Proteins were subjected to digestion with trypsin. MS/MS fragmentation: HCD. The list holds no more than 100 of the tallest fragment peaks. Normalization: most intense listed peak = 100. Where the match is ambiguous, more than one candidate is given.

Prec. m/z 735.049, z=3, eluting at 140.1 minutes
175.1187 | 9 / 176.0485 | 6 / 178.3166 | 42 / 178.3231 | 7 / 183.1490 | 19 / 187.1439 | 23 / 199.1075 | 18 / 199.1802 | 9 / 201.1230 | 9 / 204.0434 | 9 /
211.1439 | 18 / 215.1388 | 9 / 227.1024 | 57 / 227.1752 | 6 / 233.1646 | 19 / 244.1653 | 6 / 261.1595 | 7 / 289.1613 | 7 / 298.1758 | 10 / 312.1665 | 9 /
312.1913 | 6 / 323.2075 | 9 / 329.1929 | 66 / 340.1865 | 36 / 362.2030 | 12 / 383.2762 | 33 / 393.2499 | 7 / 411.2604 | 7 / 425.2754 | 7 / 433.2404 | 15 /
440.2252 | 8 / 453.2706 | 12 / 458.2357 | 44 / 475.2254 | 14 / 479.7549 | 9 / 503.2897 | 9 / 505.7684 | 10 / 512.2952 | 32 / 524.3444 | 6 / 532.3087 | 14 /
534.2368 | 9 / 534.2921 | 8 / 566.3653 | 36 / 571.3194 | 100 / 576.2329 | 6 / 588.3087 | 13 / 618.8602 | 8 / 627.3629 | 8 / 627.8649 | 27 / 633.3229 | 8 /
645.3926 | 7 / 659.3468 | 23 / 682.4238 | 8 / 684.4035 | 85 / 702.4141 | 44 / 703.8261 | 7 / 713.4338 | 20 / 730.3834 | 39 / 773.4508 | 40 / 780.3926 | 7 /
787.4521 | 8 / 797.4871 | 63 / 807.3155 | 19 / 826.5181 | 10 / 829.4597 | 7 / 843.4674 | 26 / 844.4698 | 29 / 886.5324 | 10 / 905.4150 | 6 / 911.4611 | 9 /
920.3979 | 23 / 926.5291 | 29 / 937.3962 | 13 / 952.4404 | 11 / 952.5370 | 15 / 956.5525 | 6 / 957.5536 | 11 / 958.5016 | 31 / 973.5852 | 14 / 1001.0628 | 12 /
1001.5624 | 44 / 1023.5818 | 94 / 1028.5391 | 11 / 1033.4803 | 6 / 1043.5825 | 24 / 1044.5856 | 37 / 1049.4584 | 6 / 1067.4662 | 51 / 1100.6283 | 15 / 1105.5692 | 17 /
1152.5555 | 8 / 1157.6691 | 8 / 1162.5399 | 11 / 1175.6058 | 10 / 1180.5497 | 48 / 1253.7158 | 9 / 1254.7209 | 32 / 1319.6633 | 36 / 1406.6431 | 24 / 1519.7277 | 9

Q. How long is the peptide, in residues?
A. Residue count: 19.

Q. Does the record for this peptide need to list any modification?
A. Negative.

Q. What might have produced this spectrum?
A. FLKEDFGDDLPEIILEPGR - secure

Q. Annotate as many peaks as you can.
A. y1 175.1187; a2 233.1646; b2 261.1595; y3-NH3 312.1665; y3 329.1929; int(LPE) 340.1865; y4-H2O 440.2252; int(LPEI) 453.2706; y4 458.2357; y9-H2O++ 503.2897; y9++ 512.2952; b9++ 534.2368; y5 571.3194; b5 633.3229; y6 684.4035; b12++ 703.8261; b6 780.3926; y7 797.4871; y8 926.5291; b8 952.4404; y9 1023.5818; y18++ 1028.5391; b9-H2O 1049.4584; b9 1067.4662; a10 1152.5555; b10-H2O 1162.5399; b10 1180.5497; b12 1406.6431; b13 1519.7277

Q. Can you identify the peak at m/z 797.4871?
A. Ion y7 is the peak at m/z 797.4871: the last 7 residues (IILEPGR), charge 1+.